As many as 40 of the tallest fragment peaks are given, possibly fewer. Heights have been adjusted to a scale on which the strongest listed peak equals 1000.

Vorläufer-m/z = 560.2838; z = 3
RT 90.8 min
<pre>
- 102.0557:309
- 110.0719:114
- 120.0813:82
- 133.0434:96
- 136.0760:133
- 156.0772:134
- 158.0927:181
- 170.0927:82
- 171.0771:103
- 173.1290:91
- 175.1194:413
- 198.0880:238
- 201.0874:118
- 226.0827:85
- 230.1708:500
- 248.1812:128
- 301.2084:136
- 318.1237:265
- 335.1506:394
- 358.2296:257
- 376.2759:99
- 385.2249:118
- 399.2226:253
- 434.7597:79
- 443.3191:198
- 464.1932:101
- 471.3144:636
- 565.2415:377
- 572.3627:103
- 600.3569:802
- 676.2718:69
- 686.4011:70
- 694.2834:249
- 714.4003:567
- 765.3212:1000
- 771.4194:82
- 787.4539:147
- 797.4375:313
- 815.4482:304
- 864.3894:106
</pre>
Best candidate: (+229.16)-AGLENTVAETEC(+57.02)R (99%)
Modifications: a TMT 6/10/11-plex tag on the N-terminus and carbamidomethylation on C12; Elemental formula: C65[13C]4H116N19[15N]O26S; Calculated mass: 1677.8195 Da; Precursor error: +6.0 ppm; Intensity explained: 81%; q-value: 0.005; Precursor neutral mass: 1677.830 Da
What each peak is:
<pre>
- 102.0557:309 = immonium E
- 110.0719:114 = n/a
- 120.0813:82 = n/a
- 133.0434:96 = immonium C(cam)
- 136.0760:133 = n/a
- 156.0772:134 = n/a
- 158.0927:181 = y_1-NH3
- 170.0927:82 = n/a
- 171.0771:103 = n/a
- 173.1290:91 = n/a
- 175.1194:413 = y_1
- 198.0880:238 = n/a
- 201.0874:118 = int AE
- 226.0827:85 = n/a
- 230.1708:500 = whole tag
- 248.1812:128 = n/a
- 301.2084:136 = b_1
- 318.1237:265 = y_2-NH3
- 335.1506:394 = y_2
- 358.2296:257 = b_2
- 376.2759:99 = n/a
- 385.2249:118 = n/a
- 399.2226:253 = n/a
- 434.7597:79 = n/a
- 443.3191:198 = a_3
- 464.1932:101 = y_3
- 471.3144:636 = b_3
- 565.2415:377 = y_4
- 572.3627:103 = a_4
- 600.3569:802 = b_4
- 676.2718:69 = y_5-H2O
- 686.4011:70 = a_5
- 694.2834:249 = y_5
- 714.4003:567 = b_5
- 765.3212:1000 = y_6
- 771.4194:82 = n/a
- 787.4539:147 = a_6
- 797.4375:313 = b_6-H2O
- 815.4482:304 = b_6
- 864.3894:106 = y_7
</pre>

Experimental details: The proteins had been digested by trypsin. Which instrument? Q Exactive HF.